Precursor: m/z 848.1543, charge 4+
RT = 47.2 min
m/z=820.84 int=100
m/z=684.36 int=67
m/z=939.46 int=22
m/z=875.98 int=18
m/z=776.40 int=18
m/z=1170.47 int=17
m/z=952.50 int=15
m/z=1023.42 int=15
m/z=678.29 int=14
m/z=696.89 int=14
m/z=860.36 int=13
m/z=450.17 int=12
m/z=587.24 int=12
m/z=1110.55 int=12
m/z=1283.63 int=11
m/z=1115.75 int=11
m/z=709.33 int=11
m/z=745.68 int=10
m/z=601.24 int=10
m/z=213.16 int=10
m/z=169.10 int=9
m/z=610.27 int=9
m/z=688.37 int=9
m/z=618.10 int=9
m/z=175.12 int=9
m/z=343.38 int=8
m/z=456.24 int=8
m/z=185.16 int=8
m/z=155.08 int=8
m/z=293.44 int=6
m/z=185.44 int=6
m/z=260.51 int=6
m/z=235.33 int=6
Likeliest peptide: KPETEIKPLQLDEDLPGMGQFYC(+57.02)LHC(+57.02)DR
Chance of being right: 0.90
PTMs: carbamidomethylation on C23 and carbamidomethylation on C26 | Formula: C147H229N39O47S3 | Mass error: -0.3 ppm | Intensity explained: 52% | Precursor neutral mass: 3388.588 Da
Fragment ions:
m/z=820.84 int=100 id=y13^2
m/z=684.36 int=67 id=none
m/z=939.46 int=22 id=none
m/z=875.98 int=18 id=none
m/z=776.40 int=18 id=none
m/z=1170.47 int=17 id=y8
m/z=952.50 int=15 id=b17^2
m/z=1023.42 int=15 id=y7
m/z=678.29 int=14 id=y10^2
m/z=696.89 int=14 id=b12^2
m/z=860.36 int=13 id=y6
m/z=450.17 int=12 id=y3
m/z=587.24 int=12 id=y4
m/z=1110.55 int=12 id=b20^2
m/z=1283.63 int=11 id=none
m/z=1115.75 int=11 id=none
m/z=709.33 int=11 id=none
m/z=745.68 int=10 id=none
m/z=601.24 int=10 id=none
m/z=213.16 int=10 id=none
m/z=169.10 int=9 id=b3-H2O^2
m/z=610.27 int=9 id=none
m/z=688.37 int=9 id=b12-NH3^2
m/z=618.10 int=9 id=none
m/z=175.12 int=9 id=y1
m/z=343.38 int=8 id=none
m/z=456.24 int=8 id=b4
m/z=185.16 int=8 id=none
m/z=155.08 int=8 id=internal-PG
m/z=293.44 int=6 id=none
m/z=185.44 int=6 id=none
m/z=260.51 int=6 id=none
m/z=235.33 int=6 id=none

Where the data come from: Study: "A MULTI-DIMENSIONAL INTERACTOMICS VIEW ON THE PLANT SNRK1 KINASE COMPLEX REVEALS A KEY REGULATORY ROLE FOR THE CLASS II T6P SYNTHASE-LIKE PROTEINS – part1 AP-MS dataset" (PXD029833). Origin (species): Arabidopsis thaliana. Cleaved with trypsin.